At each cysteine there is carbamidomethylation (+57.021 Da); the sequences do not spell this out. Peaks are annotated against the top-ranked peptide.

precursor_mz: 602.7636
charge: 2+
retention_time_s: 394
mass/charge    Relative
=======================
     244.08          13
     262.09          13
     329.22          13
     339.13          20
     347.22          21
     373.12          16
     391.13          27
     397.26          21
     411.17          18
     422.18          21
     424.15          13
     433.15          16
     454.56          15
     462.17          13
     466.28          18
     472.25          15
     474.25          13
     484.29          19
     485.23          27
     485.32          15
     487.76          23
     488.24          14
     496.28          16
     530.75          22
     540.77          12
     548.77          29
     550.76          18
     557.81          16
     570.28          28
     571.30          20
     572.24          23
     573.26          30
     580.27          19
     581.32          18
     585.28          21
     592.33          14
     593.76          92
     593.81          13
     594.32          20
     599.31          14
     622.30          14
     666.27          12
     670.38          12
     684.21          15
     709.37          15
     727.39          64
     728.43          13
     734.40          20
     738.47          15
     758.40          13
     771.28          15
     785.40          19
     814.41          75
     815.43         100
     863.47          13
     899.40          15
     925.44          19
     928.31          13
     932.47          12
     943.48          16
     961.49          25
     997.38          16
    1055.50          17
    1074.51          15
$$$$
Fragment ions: y3 +SIK (347.22); y4 +H (484.29); y5 +D (599.31); y7 +GA (727.39); y8 +S (814.41); b3 +CTE (391.13); y3-H2O (329.22); y4-H2O (466.28); y7-H2O (709.37); y9-H2O (925.44); b2-H2O (244.08); b3-H2O (373.12); p-H2O^2+ (593.76)
Sequence: CTESGADHSIK
Reliability: 99%
Close rivals: none found
Mods: only the fixed ones
Molecular formula: C47H77N15O20S
Backbone bonds with an ion: 5 of 10

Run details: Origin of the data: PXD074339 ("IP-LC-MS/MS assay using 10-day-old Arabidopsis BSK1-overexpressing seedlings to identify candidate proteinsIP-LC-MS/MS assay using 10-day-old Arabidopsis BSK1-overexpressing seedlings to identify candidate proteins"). Organism of origin: Arabidopsis thaliana. Experimental condition: material: seedlings; time: 10 days; extract: anti-GFP immunoprecipitation. The protein sample was treated with trypsin for digestion. Setup: timsTOF Pro, CID.